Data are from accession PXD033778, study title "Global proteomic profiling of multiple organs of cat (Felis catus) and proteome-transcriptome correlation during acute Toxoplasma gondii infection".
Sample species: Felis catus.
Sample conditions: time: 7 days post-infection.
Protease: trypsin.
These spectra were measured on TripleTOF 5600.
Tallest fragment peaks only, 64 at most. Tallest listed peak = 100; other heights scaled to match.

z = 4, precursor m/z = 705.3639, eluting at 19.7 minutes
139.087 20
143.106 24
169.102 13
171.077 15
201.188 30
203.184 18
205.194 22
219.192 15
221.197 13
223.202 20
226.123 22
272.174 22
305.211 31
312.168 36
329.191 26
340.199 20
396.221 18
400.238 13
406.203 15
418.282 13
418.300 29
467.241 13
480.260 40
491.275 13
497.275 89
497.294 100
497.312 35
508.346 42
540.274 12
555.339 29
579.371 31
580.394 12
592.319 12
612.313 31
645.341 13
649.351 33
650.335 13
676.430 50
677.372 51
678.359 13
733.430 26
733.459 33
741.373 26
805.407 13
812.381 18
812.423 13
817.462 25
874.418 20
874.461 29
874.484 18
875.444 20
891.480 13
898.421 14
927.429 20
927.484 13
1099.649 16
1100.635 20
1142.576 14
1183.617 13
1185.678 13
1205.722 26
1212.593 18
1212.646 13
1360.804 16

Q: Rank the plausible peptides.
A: (+304.21)-LSGDK(+304.21)PPGATGSSQDAEDPAGPR (confidence 0.99)

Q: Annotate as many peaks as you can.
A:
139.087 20 none
143.106 24 none
169.102 13 none
171.077 15 none
201.188 30 none
203.184 18 none
205.194 22 none
219.192 15 none
221.197 13 none
223.202 20 none
226.123 22 none
272.174 22 y2
305.211 31 cleaved tag
312.168 36 y3-17
329.191 26 y3
340.199 20 none
396.221 18 none
400.238 13 y4
406.203 15 none
418.282 13 none
418.300 29 b1
467.241 13 none
480.260 40 y5-17
491.275 13 none
497.275 89 y5
497.294 100 none
497.312 35 none
508.346 42 none
540.274 12 none
555.339 29 b5^2
579.371 31 none
580.394 12 none
592.319 12 none
612.313 31 y6
645.341 13 none
649.351 33 none
650.335 13 none
676.430 50 none
677.372 51 b4
678.359 13 none
733.430 26 none
733.459 33 none
741.373 26 none
805.407 13 none
812.381 18 y8
812.423 13 none
817.462 25 none
874.418 20 none
874.461 29 none
874.484 18 none
875.444 20 none
891.480 13 none
898.421 14 none
927.429 20 y9
927.484 13 none
1099.649 16 none
1100.635 20 none
1142.576 14 none
1183.617 13 none
1185.678 13 none
1205.722 26 none
1212.593 18 none
1212.646 13 none
1360.804 16 b8